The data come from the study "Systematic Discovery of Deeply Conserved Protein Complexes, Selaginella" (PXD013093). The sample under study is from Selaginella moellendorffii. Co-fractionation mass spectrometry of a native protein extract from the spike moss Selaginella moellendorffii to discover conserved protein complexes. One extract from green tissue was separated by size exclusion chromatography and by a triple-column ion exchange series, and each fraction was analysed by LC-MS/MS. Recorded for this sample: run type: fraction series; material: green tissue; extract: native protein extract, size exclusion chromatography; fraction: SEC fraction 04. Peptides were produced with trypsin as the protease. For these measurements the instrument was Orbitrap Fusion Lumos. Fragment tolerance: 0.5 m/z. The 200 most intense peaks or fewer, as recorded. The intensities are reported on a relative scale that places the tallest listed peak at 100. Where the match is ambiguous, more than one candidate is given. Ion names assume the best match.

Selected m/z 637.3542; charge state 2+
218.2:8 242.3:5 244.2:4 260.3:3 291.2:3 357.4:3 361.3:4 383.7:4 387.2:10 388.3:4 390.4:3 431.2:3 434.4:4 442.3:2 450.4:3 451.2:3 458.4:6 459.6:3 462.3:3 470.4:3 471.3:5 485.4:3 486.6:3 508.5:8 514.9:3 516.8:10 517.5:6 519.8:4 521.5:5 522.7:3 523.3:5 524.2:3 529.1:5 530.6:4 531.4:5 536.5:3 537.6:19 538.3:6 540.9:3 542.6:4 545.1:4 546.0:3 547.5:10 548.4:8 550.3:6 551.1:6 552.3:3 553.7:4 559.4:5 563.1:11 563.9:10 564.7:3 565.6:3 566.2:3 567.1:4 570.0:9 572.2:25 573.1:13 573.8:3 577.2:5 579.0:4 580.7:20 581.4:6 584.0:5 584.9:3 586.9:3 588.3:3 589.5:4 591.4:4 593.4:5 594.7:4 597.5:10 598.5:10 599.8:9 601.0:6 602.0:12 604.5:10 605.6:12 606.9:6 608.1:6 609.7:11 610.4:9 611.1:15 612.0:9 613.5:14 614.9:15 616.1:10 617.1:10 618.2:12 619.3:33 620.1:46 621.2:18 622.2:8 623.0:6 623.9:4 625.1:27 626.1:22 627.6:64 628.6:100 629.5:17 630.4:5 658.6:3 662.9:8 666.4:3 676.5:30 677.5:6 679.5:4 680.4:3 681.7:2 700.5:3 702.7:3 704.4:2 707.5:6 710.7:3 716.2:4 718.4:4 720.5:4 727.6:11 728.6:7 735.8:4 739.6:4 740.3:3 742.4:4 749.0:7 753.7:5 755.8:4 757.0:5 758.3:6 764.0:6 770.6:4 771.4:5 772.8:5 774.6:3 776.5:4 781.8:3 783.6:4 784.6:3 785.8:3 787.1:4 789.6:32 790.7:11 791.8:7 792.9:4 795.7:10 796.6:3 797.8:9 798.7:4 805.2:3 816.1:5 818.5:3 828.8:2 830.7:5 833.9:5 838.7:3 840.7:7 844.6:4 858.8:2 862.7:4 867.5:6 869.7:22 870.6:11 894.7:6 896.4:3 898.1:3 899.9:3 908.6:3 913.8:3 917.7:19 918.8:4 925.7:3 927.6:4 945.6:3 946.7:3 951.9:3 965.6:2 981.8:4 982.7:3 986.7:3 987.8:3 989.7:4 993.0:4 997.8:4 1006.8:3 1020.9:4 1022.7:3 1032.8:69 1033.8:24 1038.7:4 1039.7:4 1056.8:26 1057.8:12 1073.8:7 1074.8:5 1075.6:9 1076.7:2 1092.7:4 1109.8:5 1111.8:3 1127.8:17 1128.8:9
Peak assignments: y4 at 434.4 | y5 at 547.5 | y6 at 676.5 | y7 at 789.6 | y8 at 917.7 | y9 at 1032.8 | b2 at 242.3 | b3 at 357.4 | b4 at 485.4 | b6 at 727.6 | b7 at 840.7 | b9 at 1056.8 | b10 at 1127.8 | precursor-H2O++ at 628.6 | y6 isotope at 677.5 | b6 isotope at 728.6 | y7 isotope at 790.7 | y8 isotope at 918.8 | y9 isotope at 1033.8 | b9 isotope at 1057.8 | b10 isotope at 1128.8
Top hit: LQDKLELSEAK (99%)
Formula: C55H96N14O20; Explained intensity: 26%; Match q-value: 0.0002; Neutral mass: 1272.694 Da; Order not shown by the fragments: L1-Q2, S8-E9